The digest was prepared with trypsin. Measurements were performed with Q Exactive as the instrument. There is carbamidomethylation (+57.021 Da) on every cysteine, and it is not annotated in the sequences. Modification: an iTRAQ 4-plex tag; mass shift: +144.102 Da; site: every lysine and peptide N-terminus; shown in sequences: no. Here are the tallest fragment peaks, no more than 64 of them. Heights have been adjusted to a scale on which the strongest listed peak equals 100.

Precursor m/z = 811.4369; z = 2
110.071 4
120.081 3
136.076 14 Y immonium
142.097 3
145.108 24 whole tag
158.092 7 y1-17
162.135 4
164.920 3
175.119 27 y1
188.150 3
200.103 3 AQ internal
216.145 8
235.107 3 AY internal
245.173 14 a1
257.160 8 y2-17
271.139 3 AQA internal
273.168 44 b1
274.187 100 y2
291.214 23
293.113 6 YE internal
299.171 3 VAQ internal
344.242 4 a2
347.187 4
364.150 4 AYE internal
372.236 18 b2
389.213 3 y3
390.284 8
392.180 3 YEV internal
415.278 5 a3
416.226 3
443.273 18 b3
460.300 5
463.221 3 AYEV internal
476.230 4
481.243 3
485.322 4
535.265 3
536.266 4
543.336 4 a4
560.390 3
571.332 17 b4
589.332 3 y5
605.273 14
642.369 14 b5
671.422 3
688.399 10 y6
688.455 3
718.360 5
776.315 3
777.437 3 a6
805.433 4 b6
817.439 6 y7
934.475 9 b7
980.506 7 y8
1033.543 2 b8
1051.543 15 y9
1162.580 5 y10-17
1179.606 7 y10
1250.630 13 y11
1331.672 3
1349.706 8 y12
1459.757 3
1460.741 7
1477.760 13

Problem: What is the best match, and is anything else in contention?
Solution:
1) QVAQAYEVLSDVR [almost certain, 99%]